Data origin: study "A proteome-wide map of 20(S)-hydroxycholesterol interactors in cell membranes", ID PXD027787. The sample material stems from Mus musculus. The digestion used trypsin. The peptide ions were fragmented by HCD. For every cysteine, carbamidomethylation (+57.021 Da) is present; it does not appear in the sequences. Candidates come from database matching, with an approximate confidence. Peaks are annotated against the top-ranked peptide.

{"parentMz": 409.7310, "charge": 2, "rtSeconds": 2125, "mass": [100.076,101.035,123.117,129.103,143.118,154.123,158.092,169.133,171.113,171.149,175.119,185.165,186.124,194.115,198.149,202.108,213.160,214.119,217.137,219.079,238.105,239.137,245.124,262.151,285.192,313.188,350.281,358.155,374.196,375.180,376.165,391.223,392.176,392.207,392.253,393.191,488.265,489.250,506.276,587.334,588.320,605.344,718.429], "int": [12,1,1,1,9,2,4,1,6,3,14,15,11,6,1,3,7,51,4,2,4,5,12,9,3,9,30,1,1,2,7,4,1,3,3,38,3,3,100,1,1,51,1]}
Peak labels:
- 175.119: y1+ +R
- 262.151: y2+ +S
- 393.191: y3+ +M
- 506.276: y4+ +L
- 605.344: y5+ +V
- 718.429: y6+ +L
- 101.035: b1+ +(+43.01)-G
- 214.119: b2+ +L
- 313.188: b3+ +V
- 158.092: y1-NH3+
- 245.124: y2-NH3+
- 375.180: y3-H2O+
- 376.165: y3-NH3+
- 488.265: y4-H2O+
- 489.250: y4-NH3+
- 587.334: y5-H2O+
- 588.320: y5-NH3+
- 186.124: a2+
- 285.192: a3+
- 185.165: LV-CO internal
- 213.160: LV internal
- 219.079: MS internal
Rank 1: (+43.01)-GLVLMSR (good)
Modifications: carbamylation on the N-terminus | Theoretical neutral mass: 817.4480 Da | Backbone bonds with an ion: 6 of 6 | Protein match: Calnexin (Canx, P35564) | Protein positions: 120-126 | Organism: Mus musculus | Precursor neutral mass: 817.447 Da | Order taken from the database: none